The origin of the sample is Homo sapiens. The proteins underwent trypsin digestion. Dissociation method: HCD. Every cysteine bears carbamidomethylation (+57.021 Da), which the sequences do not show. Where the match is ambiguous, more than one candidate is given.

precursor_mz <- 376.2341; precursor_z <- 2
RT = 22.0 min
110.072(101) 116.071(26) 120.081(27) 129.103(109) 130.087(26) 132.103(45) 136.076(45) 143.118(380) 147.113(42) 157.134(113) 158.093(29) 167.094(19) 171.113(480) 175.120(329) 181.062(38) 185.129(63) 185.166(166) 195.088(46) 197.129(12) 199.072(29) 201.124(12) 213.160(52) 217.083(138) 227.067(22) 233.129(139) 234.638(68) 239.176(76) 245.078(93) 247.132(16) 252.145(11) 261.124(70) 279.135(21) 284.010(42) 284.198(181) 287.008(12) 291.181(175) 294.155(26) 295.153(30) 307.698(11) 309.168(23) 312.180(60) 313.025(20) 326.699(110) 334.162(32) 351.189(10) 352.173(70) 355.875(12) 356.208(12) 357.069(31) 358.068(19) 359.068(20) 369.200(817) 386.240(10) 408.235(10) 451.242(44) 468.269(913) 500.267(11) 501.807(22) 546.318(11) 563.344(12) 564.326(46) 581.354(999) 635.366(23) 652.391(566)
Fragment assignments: y_1 +R (175.120), y_2 +H (312.180), y_3 +G (369.200), y_4 +V (468.269), y_4 2+ (234.638), y_5 +L (581.354), y_5 2+ (291.181), y_6 +A (652.391), y_6 2+ (326.699), b_2 +VA (171.113), b_3 +L (284.198), y_1-NH3 (158.093), y_2-NH3 (295.153), y_3-H2O (351.189), y_3-NH3 (352.173), y_4-NH3 (451.242), y_5-NH3 (564.326), y_6-NH3 (635.366), a_2 (143.118), int. AL-CO (157.134), int. GH-CO (167.094), int. AL (185.129), int. LV-CO (185.166), int. GH (195.088), int. LV (213.160), int. VGH (294.155), imm H (110.072)
Top hit: VALVGHR (99%)
Molecular formula: C33H58N12O8 | Theoretical neutral mass: 750.4501 Da | Share of listed intensity explained: 82% | Protein: Hyaluronidase-3 (HYAL3, O43820) | Position in protein: 270-276 | Organism: Homo sapiens | Measured neutral mass: 750.454 Da | Residues the ladder does not order: none